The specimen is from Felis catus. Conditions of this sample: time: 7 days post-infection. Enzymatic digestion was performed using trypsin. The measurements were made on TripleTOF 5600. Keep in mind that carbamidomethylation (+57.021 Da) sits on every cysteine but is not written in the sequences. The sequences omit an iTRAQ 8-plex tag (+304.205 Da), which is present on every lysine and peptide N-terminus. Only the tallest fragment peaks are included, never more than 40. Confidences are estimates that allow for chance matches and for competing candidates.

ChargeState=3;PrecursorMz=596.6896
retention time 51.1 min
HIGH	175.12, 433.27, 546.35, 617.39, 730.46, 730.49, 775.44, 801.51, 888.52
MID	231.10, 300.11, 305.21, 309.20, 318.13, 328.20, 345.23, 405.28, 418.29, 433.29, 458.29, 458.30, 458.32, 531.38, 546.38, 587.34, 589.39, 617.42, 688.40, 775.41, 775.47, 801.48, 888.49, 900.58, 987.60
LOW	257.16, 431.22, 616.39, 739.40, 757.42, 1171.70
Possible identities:
  QIALAVLSTELAVR [almost certain]
Modifications: only the fixed ones; Calculated monoisotopic mass: 1787.0823 Da; Precursor mass error: -19.8 ppm; Matched intensity: 67%; Bond coverage: 11 of 13; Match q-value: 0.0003; Organism: Felis catus; Order not shown by the fragments: L11-V13
What each peak is:
mz,ion
175.12,y1
257.16,y2-NH3
318.13,internal STE
328.20,y3-NH3
405.28,a1
433.27,b1
458.30,y4
546.35,b2
587.34,y5
589.39,a3
617.39,b3
688.40,y6
730.46,b4
757.42,y7-H2O
775.44,y7
801.51,b5
888.52,y8
900.58,b6
987.60,y9
1171.70,y11